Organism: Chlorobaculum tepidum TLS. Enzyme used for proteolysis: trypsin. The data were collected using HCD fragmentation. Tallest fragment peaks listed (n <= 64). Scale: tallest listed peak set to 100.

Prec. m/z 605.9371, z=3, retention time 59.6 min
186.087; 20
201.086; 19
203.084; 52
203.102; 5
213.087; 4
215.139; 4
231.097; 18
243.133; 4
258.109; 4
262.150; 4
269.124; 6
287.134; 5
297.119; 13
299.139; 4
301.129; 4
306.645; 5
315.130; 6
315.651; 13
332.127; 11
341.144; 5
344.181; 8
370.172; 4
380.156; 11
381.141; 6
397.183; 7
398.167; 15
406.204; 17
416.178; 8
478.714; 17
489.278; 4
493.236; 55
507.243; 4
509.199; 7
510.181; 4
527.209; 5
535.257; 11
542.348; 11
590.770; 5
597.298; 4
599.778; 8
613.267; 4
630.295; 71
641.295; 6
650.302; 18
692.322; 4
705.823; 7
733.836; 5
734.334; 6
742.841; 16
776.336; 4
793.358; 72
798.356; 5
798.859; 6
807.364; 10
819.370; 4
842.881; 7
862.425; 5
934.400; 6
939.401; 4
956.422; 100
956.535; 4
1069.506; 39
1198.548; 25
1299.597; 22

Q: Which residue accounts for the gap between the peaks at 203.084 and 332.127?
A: Observed difference: 129.043. Matching residue: glutamate (E). Residue mass: 129.043.

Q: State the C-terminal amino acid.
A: R, arginine.

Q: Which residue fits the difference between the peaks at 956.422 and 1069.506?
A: Measured gap 113.084 versus residue mass 113.084: a match to leucine or isoleucine (L/I).

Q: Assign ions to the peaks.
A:
- 262.150: y2 +SR
- 406.204: y4 +GS
- 493.236: y5 +S
- 630.295: y6 +H
- 315.651: y6++
- 793.358: y7 +Y
- 397.183: y7++
- 956.422: y8 +Y
- 478.714: y8++
- 1069.506: y9 +I
- 535.257: y9++
- 1198.548: y10 +E
- 599.778: y10++
- 1299.597: y11 +T
- 650.302: y11++
- 742.841: y13++ +GQ
- 807.364: y14++ +E
- 842.881: y15++ +A
- 203.084: b2 +MA
- 332.127: b3 +E
- 613.267: y6-NH3
- 306.645: y6-H2O++
- 776.336: y7-NH3
- 939.401: y8-NH3
- 590.770: y10-H2O++
- 641.295: y11-H2O++
- 705.823: y12-NH3++
- 733.836: y13-H2O++
- 734.334: y13-NH3++
- 798.356: y14-H2O++
- 186.087: int. GQ
- 201.086: int. AE
- 203.102: int. TE-CO
- 213.087: int. TE-H2O
- 215.139: int. EI-CO
- 231.097: int. TE
- 243.133: int. EI
- 258.109: int. AEG
- 269.124: int. GQT-H2O
- 287.134: int. GQT
- 297.119: int. EGQ-H2O
- 301.129: int. YH
- 315.130: int. EGQ
- 344.181: int. TEI
- 416.178: int. EGQT
- 507.243: int. TEIY
- 798.859: y14-H2O++ 13C

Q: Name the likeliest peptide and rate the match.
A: MAEGQTEIYYHSGSSR
Confidence in the match: 99%

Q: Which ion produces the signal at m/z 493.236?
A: m/z 493.236 = y5; the last 5 residues (SGSSR), charge 1+.